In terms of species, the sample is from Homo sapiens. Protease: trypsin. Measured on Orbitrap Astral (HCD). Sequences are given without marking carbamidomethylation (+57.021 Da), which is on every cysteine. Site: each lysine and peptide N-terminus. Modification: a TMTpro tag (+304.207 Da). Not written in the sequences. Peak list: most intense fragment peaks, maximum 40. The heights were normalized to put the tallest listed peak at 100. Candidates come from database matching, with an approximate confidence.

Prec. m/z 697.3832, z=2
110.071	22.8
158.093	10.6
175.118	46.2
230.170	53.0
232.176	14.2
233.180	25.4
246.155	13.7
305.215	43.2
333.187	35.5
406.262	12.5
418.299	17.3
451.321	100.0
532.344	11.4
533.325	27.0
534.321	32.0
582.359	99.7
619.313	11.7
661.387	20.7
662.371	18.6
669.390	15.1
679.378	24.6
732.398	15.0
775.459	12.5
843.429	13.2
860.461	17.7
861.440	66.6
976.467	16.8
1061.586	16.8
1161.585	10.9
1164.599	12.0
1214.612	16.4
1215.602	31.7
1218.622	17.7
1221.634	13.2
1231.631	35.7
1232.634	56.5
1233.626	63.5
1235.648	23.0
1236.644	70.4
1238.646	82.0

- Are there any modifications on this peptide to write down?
  Yes, as follows: deamidation on Q3.

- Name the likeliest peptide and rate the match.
  LDQ[Deamidated]LTANSAR, near certain, 98%

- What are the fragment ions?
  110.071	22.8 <?>
158.093	10.6 <y1-NH3>
175.118	46.2 <y1>
230.170	53.0 <?>
232.176	14.2 <?>
233.180	25.4 <?>
246.155	13.7 <y2>
305.215	43.2 <tag ion>
333.187	35.5 <y3>
406.262	12.5 <?>
418.299	17.3 <b1>
451.321	100.0 <?>
532.344	11.4 <?>
533.325	27.0 <b2>
534.321	32.0 <?>
582.359	99.7 <?>
619.313	11.7 <y6>
661.387	20.7 <?>
662.371	18.6 <b3>
669.390	15.1 <?>
679.378	24.6 <?>
732.398	15.0 <y7>
775.459	12.5 <b4>
843.429	13.2 <y8-H2O>
860.461	17.7 <?>
861.440	66.6 <y8>
976.467	16.8 <y9>
1061.586	16.8 <b7>
1161.585	10.9 <?>
1164.599	12.0 <?>
1214.612	16.4 <?>
1215.602	31.7 <?>
1218.622	17.7 <?>
1221.634	13.2 <?>
1231.631	35.7 <?>
1232.634	56.5 <?>
1233.626	63.5 <?>
1235.648	23.0 <?>
1236.644	70.4 <?>
1238.646	82.0 <?>

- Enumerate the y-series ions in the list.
  y1, y2, y3, y6, y7, y8 and y9.